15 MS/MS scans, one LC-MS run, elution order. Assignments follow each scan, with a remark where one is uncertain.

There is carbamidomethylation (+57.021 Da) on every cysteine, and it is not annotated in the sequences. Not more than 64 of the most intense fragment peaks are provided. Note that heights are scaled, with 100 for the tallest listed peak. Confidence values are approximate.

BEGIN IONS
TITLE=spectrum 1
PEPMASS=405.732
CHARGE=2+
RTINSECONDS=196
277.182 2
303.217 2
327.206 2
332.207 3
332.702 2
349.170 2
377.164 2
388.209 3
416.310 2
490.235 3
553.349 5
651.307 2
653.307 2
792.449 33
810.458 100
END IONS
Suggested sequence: ADAHLKR
Posterior probability: 0.50
Close rivals: something else 0.50
Fragment annotation: y4++ = 277.182, y2 = 303.217, b4-H2O = 377.164, b5-H2O = 490.235, y4 = 553.349, precursor = 810.458

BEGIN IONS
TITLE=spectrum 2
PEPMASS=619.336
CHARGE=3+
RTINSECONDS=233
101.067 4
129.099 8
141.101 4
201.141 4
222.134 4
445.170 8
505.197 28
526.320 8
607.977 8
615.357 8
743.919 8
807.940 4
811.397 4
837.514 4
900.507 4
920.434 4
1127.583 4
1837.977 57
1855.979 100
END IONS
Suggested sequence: no peptide assigned

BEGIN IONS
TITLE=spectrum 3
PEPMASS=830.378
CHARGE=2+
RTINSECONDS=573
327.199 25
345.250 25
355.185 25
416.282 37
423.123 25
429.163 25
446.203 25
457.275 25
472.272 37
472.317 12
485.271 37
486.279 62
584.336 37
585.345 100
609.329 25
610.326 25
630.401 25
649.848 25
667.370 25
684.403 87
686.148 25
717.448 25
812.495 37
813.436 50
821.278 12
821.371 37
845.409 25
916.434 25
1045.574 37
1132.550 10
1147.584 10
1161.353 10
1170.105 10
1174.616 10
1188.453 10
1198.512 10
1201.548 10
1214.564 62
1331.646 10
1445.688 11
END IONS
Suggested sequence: SQETPSNAEDEPSIR
Posterior probability: 0.65
Close rivals: something else 0.35
Fragment annotation: b4-NH3 = 429.163, precursor-H2O++ = 821.371, y7 = 845.409, y8 = 916.434, b11 = 1188.453, y11 = 1214.564

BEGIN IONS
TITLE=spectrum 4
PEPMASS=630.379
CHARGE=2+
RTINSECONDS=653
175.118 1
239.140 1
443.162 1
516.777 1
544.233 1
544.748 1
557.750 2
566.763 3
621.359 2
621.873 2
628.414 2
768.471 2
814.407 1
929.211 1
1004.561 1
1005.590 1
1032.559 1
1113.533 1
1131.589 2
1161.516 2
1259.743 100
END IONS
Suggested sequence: unidentified

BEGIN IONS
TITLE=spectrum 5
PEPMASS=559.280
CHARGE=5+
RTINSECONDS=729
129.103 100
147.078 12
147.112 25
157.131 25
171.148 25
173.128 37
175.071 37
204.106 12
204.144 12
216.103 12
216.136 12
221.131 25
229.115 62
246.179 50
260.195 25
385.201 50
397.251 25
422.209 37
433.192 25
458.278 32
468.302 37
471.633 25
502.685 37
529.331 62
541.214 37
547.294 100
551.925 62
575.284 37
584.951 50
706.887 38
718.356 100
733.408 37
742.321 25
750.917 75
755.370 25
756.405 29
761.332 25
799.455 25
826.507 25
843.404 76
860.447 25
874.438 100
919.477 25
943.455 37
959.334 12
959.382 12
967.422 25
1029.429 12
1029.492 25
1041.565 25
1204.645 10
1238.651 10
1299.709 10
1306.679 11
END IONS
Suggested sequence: HKPTFSPNRDHGDYVVVTNCAHLK
Posterior probability: 0.85
Close rivals: something else 0.15
Modifications: only the fixed ones
Molecular formula: C122H186N38O36S
Backbone bonds with an ion: 6 of 23
Fragment annotation: y1-H2O = 129.103, y1 = 147.112, y2 = 260.195, y3 = 397.251, y7++ = 422.209, y4 = 468.302, y7 = 843.404, y9 = 1041.565

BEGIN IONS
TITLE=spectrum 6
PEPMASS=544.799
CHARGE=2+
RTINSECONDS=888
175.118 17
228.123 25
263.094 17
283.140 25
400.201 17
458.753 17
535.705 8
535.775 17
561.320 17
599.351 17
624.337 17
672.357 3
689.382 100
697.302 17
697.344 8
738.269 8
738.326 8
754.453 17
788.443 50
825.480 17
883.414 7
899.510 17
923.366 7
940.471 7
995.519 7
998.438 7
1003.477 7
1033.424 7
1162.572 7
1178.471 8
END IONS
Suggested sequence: ATQVQLLCR
Posterior probability: 0.95
Modifications: only the fixed ones
Molecular formula: C45H81N15O14S
Backbone bonds with an ion: 6 of 8
Fragment annotation: y1 = 175.118, b3-H2O = 283.140, y7++ = 458.753, y4 = 561.320, b6-NH3 = 624.337, y5-NH3 = 672.357, y5 = 689.382, b7 = 754.453, y6 = 788.443

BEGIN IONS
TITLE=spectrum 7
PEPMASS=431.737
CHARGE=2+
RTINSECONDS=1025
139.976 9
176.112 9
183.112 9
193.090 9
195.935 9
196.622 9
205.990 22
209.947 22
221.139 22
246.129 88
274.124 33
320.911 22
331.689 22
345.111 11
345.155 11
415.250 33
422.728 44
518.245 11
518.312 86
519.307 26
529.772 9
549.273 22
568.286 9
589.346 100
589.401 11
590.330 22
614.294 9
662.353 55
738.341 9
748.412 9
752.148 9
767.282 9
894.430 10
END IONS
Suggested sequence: unidentified

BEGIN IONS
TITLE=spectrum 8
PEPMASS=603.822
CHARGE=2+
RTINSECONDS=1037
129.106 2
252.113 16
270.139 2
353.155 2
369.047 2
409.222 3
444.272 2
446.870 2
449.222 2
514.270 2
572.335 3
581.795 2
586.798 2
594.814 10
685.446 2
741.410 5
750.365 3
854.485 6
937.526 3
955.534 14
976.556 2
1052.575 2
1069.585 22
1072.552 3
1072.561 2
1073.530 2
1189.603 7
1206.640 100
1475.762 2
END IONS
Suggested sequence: HNPTVHQVFK
Posterior probability: 0.40
Close rivals: HNTPVHQVFK 0.05; something else 0.55
The order of two neighbouring residues is in doubt.
Fragment annotation (best match): b2 = 252.113, precursor-H2O++ = 594.814, y8-H2O = 937.526, y8 = 955.534, y9 = 1069.585, precursor = 1206.640

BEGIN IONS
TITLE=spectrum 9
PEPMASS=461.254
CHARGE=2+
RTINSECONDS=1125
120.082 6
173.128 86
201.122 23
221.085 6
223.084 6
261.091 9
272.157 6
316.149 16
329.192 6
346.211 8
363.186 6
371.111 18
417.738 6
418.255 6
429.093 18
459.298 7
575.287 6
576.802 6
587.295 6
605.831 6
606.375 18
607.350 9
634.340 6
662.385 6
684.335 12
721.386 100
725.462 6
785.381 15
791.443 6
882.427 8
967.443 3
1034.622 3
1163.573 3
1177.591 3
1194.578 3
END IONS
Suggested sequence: SLDFIQAK
Posterior probability: 0.55
Close rivals: something else 0.45
Fragment annotation: immonium F = 120.082, a2 = 173.128, b2 = 201.122, b3 = 316.149, y3 = 346.211, y7++ = 417.738, y4 = 459.298, y6 = 721.386

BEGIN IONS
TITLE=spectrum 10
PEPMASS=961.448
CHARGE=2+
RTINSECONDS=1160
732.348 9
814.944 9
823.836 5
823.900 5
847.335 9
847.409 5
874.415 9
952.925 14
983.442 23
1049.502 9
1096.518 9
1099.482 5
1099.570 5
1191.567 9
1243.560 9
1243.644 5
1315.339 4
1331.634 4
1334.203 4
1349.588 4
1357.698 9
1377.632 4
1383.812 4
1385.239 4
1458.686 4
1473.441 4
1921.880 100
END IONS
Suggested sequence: SSTTSQSFLHNWENQR
Posterior probability: 0.85
Close rivals: something else 0.15
Modifications: none
Molecular formula: C81H120N26O29
Backbone bonds with an ion: 6 of 15
Fragment annotation: y5 = 732.348, y13++ = 823.900, y14++ = 874.415, precursor-NH3++ = 952.925, y7 = 983.442, y8 = 1096.518, y11 = 1458.686, precursor = 1921.880

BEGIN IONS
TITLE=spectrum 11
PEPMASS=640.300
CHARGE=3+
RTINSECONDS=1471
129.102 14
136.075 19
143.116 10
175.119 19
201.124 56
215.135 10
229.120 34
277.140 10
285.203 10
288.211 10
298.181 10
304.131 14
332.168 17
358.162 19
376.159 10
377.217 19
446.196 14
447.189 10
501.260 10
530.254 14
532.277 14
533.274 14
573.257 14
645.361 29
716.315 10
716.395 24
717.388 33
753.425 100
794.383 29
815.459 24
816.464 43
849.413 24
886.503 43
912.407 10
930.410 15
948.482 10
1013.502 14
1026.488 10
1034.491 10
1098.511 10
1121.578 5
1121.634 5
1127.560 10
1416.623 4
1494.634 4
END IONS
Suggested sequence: unassigned

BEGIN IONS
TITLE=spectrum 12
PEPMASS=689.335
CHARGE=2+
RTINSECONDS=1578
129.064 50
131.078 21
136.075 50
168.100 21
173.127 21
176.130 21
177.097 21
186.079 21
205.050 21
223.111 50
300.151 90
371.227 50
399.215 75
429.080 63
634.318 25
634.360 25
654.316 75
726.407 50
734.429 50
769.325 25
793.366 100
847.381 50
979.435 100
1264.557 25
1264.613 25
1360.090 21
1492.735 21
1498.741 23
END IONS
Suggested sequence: LADVWSELDSSR
Posterior probability: 0.70
Close rivals: something else 0.30
Fragment annotation: b3 = 300.151, b6-H2O = 654.316, y7 = 793.366, y8 = 979.435, y11 = 1264.557

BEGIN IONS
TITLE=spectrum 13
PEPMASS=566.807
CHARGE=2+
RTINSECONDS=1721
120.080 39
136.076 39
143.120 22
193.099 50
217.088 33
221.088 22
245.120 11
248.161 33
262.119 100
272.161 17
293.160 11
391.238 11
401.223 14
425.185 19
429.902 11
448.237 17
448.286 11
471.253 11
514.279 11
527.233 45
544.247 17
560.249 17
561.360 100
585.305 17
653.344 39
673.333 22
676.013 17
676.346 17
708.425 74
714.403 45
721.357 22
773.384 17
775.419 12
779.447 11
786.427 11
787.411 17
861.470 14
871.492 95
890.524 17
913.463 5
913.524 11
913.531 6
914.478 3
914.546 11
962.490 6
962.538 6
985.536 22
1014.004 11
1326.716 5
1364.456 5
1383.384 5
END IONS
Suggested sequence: FNYFLSLTK
Posterior probability: 0.80
Close rivals: something else 0.20
Fragment annotation: immonium F = 120.080, immonium Y = 136.076, y2 = 248.161, b2 = 262.119, b3 = 425.185, y5 = 561.360, y6 = 708.425, y7 = 871.492, y8 = 985.536

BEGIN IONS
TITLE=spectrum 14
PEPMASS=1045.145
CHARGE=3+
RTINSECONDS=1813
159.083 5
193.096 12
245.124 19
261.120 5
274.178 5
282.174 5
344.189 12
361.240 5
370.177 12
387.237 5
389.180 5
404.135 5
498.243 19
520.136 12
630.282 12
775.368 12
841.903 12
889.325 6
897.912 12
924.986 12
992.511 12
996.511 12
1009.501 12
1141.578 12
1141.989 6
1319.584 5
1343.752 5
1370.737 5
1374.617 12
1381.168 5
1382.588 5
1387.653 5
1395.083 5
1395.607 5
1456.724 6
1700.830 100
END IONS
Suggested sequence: no peptide assigned

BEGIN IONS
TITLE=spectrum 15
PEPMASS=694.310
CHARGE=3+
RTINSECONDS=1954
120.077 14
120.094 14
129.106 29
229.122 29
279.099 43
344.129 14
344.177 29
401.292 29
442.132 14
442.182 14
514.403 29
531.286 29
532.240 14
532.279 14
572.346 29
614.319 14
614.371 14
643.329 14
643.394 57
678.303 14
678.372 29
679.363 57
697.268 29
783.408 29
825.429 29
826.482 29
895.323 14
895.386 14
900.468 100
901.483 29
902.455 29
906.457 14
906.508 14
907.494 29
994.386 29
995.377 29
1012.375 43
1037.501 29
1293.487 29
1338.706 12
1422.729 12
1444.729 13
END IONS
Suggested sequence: unknown

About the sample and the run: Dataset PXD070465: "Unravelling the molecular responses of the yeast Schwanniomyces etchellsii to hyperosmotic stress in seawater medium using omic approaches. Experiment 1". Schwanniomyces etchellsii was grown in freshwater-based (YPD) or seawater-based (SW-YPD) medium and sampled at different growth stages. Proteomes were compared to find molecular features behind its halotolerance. Sample details: organism: Schwanniomyces etchellsii; strain: CECT 11406; material: yeast cells. The peptides come from proteins digested with trypsin. Acquisition instrument: TripleTOF 6600+.